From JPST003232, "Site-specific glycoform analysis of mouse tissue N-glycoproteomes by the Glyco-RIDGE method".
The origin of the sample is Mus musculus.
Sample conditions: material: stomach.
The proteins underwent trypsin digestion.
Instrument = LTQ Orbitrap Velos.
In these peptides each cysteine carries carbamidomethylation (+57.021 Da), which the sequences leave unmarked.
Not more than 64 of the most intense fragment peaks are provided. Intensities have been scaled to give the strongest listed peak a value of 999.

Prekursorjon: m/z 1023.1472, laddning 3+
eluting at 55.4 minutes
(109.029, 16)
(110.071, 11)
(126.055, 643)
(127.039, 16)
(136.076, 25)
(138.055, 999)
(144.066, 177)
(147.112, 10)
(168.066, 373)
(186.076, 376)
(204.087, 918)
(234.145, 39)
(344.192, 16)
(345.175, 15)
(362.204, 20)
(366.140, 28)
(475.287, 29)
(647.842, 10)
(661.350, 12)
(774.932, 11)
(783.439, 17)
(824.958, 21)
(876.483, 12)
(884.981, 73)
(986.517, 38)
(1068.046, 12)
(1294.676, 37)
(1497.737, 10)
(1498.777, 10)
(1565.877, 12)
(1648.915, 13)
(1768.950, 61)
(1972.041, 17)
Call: LHRLN[Glycan:HexNAc5Hex3]ASIADLQSK (90%)
Calculated monoisotopic mass: 3066.4239 Da | Precursor mass error: -1.3 ppm | Order not shown by the fragments: L1-I8, A9-D10
Interpreted peaks:
  110.07 imm H
  138.06 oxonium HexNAc fragment
  144.07 oxonium HexNAc fragment
  147.11 y1
  168.07 oxonium HexNAc-2H2O
  186.08 oxonium HexNAc-H2O
  204.09 oxonium HexNAc
  234.15 y2
  344.19 y3-H2O
  345.18 y3-NH3
  362.20 y3
  366.14 oxonium HexHexNAc
  475.29 y4
  661.35 y6
  783.44 Y0++
  884.98 Y1++
  986.52 Y2++
  1565.88 Y0
  1768.95 Y1
  1972.04 Y2